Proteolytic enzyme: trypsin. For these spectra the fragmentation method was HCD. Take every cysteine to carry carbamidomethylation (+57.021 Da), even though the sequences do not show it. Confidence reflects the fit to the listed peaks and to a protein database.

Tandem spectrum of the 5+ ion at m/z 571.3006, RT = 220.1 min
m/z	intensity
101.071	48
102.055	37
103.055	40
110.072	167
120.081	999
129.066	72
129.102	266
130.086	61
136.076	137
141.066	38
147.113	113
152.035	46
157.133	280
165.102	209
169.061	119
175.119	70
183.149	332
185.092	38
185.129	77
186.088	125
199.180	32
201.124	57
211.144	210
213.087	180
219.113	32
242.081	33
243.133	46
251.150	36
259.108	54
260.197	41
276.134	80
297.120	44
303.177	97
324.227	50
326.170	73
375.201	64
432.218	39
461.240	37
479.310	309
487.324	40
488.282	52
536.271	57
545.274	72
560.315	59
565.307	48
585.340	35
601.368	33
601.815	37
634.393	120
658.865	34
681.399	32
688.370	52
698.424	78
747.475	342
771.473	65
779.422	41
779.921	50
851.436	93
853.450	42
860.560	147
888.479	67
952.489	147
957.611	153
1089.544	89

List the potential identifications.
FQGQPDIYKAFLEILHTYQKEQR
P(correct): 0.99

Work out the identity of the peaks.
Imm-Q (101.071), Imm-E (102.055), Imm-H (110.072), Imm-F (120.081), Imm-Y (136.076), y1+ (175.119), b2-NH3+ (259.108), b2+ (276.134), y2+ (303.177), internal PDI (326.170), y3+ (432.218), internal AFLE (461.240), y8-H2O++ (536.271), y8++ (545.274), y4+ (560.315), y9++ (601.815), y5+ (688.370), y12++ (779.422), y12++ M+1 (779.921), y6+ (851.436), y14++ (888.479), y7+ (952.489), y8+ (1089.544)

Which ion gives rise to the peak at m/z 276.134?
m/z 276.134 is due to b2+, that is, the first 2 residues (FQ), charge 1+.

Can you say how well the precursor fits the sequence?
By calculation the m/z is 571.3004, which means an error of +0.3 ppm.

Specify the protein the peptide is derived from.
Paired amphipathic helix protein Sin3a (SIN3A, Q96ST3), residues 318 to 340.

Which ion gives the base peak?
m/z: 120.081 | Ion: Imm-F | Description: the immonium ion of phenylalanine